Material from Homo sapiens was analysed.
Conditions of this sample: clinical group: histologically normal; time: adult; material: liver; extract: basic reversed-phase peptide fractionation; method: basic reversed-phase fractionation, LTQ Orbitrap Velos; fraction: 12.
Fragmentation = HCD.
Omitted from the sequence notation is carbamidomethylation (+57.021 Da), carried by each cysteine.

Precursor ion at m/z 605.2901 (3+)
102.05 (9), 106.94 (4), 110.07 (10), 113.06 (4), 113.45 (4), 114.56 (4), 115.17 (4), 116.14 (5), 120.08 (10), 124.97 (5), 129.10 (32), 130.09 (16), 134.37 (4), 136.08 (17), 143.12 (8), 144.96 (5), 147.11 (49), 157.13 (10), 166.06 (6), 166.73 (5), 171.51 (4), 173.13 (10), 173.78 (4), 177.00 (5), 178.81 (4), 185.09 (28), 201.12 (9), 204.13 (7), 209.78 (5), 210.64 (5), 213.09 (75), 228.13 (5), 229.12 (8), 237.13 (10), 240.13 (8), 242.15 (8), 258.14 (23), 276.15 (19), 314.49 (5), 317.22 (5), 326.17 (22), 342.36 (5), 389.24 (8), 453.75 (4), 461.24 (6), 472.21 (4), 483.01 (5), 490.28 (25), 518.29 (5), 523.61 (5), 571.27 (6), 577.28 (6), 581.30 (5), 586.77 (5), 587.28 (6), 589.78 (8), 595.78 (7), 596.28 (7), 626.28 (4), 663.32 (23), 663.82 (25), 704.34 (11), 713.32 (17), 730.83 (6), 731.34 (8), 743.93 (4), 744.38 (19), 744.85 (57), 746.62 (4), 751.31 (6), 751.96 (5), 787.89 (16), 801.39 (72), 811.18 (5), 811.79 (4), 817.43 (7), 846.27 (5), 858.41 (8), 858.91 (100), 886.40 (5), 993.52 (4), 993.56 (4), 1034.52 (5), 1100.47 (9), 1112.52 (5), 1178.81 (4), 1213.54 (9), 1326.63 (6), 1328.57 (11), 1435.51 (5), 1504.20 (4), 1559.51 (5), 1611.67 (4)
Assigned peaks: y(13)++ 858.91; b(2) 213.09; y(12)++ 801.39; y(11)++ 744.85; y(1) 147.11; y(1)-H2O 129.10; a(2) 185.09; y(10)++ isotope 663.82; y(10)++ 663.32; y(2)-H2O 258.14; b(3) 326.17; y(6) 744.38; y(2) 276.15; b(11)++ 713.32; immonium Y 136.08; y(1)-NH3 130.09; immonium F 120.08; immonium E 102.05; int(DL-CO) 201.12; y(3) 389.24; int(DL) 229.12; y(9)++ 589.78; int(LYFY) 587.28
ID: PDLYFYRDPEEIEK [99%]
PTMs: none
Chemical formula: C84H120N18O27
Theoretical neutral mass: 1812.8570 Da
Precursor error: -4.7 ppm
Share of listed intensity explained: 60%
Bonds covered: 9 of 13